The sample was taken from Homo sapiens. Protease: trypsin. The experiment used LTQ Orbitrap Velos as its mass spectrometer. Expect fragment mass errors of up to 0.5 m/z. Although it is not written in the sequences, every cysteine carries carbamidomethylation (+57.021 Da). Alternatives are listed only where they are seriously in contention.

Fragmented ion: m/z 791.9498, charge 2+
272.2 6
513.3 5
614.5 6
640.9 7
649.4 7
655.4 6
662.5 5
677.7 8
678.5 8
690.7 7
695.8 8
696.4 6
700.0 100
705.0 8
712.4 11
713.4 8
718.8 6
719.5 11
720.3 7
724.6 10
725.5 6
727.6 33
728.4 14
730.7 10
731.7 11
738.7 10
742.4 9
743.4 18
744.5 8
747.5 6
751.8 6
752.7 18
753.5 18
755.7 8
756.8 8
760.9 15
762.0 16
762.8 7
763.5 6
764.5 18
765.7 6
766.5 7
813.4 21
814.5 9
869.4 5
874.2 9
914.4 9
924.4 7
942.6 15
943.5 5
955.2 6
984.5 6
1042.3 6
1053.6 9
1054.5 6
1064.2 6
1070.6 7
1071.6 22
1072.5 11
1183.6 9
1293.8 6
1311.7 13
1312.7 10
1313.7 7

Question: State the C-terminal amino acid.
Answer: R, arginine.

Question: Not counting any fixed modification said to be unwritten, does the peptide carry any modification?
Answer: No.

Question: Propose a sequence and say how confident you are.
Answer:
1) ELLREETGAALKPR - 99%

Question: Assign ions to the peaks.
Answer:
272.2 → y2
513.3 → y4
655.4 → y6
712.4 → y7
813.4 → y8
942.6 → y9
1071.6 → y10
614.5 → y11++
727.6 → y13++
1070.6 → b10
1183.6 → b11
1311.7 → b12
705.0 → b13++
924.4 → y9-H2O
1293.8 → b12-H2O
742.4 → a6
1053.6 → y10-H2O or b10-NH3
814.5 → y8 isotope
943.5 → y9 isotope
1072.5 → y10 isotope
1312.7 → b12 isotope